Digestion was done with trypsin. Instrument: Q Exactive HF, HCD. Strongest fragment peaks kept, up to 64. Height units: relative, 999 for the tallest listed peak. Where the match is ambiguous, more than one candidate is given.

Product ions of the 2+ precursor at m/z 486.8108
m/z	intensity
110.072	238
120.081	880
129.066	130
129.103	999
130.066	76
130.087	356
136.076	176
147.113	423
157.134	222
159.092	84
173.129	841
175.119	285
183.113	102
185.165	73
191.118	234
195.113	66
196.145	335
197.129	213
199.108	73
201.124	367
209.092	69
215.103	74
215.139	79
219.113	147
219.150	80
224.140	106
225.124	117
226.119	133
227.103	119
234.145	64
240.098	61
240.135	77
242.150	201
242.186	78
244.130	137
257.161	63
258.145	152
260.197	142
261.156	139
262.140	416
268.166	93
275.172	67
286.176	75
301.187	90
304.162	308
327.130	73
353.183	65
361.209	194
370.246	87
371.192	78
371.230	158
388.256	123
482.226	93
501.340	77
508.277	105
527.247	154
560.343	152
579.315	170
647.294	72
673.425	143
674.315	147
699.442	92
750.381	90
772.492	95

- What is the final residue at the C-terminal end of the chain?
  Lysine [K].

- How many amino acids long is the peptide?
  9 amino acid residues.

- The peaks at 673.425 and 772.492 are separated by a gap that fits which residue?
  Here the gap is 99.067, a match for valine (V) with its residue mass of 99.068.

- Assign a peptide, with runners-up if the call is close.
  1. SLVLTALQK	0.99

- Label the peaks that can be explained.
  {"y1": 147.113, "y2": 275.172, "y3": 388.256, "y5": 560.343, "y6": 673.425, "y7": 772.492, "b2": 201.124, "y1-H2O": 129.103, "y1-NH3": 130.087, "y2-H2O": 257.161, "y2-NH3": 258.145, "y3-H2O": 370.246, "y3-NH3": 371.230, "b2-H2O": 183.113, "a2": 173.129, "internal-LTA-H2O": 268.166, "internal-LTA": 286.176}

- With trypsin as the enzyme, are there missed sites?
  No.

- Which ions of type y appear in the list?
  y1, y2, y3, y5, y6 and y7.

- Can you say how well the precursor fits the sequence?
  theoretical_mz=486.8080; error=+5.7 ppm.